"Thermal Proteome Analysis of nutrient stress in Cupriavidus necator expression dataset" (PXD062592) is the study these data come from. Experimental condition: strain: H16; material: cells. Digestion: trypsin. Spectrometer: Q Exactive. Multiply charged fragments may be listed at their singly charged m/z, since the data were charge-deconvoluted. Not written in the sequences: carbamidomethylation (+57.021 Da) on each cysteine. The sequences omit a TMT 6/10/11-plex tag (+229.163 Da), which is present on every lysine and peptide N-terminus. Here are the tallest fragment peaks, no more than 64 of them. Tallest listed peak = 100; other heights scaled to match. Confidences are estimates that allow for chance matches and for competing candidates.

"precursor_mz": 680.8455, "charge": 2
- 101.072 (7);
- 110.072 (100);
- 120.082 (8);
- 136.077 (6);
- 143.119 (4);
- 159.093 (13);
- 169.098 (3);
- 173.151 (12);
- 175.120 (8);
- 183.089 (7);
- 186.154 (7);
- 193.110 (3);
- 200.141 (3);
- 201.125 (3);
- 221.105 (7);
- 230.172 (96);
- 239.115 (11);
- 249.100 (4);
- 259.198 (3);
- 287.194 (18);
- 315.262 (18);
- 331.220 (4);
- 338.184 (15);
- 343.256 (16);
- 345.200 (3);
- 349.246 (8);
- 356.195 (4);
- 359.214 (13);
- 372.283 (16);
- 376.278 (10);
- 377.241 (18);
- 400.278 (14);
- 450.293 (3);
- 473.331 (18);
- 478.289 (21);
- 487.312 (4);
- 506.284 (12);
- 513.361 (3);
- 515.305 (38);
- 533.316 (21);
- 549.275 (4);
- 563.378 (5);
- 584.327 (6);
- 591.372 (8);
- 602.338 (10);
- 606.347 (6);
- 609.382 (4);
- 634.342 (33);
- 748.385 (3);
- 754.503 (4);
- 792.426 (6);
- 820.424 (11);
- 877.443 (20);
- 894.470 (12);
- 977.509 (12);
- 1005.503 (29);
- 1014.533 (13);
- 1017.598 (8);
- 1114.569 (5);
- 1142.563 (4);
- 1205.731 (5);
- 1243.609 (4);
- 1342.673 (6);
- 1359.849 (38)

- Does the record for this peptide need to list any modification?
  No, none.

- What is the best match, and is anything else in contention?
  EFQWGQHTV - firm

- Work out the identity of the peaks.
  101.072,Q immonium
110.072,H immonium
120.082,F immonium
159.093,W immonium
201.125,y2-H2O
230.172,cleaved tag
331.220,a1
338.184,y3-H2O
356.195,y3
359.214,b1
478.289,a2
506.284,b2
606.347,a3
634.342,b3
792.426,a4
820.424,b4
877.443,b5
977.509,a6
1005.503,b6
1114.569,a7
1142.563,b7
1243.609,b8

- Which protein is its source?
  Polyribonucleotide nucleotidyltransferase (pnp, Q0KCT4), residues 10 to 18.